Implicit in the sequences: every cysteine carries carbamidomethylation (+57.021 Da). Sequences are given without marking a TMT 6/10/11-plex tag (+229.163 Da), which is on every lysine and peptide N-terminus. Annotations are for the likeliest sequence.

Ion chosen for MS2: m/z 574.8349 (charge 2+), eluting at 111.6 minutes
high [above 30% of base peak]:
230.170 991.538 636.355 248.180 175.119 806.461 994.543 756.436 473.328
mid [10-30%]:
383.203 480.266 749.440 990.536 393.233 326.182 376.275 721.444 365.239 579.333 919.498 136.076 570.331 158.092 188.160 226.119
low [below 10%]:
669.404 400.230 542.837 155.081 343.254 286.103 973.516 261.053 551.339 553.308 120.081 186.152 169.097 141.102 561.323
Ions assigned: 136.076: imm(Y), 141.102: internal PA-CO, 155.081: internal GP, 158.092: y1-NH3, 169.097: internal PA, 175.119: y1, 226.119: internal GPA, 230.170: intact tag, 326.182: y3-NH3, 365.239: a1, 383.203: y4-NH3, 393.233: b1, 400.230: y4, 480.266: b2, 551.339: a3, 553.308: y6-NH3, 561.323: b3-H2O, 570.331: y6, 579.333: b3, 636.355: b4, 669.404: y7, 721.444: a5, 749.440: b5, 756.436: y8, 806.461: b6
Top hit: YSVGIGPAR 0.99
Precursor mass error: -0.0 ppm
Matched intensity: 63%
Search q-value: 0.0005
From protein: Probable ATP-dependent RNA helicase DDX60 (DDX60, Q8IY21)
Location: 729-737
Organism: Homo sapiens

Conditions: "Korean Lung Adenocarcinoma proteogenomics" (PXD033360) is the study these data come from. Sample species: Homo sapiens. The sample: material: lung tissue; clinical group: never-smoker lung adenocarcinoma without EGFR or ALK alteration; extract: tryptic peptides, high-pH reversed-phase fraction, global proteome; fraction: 2. Protease: trypsin. Acquired on Q Exactive with HCD.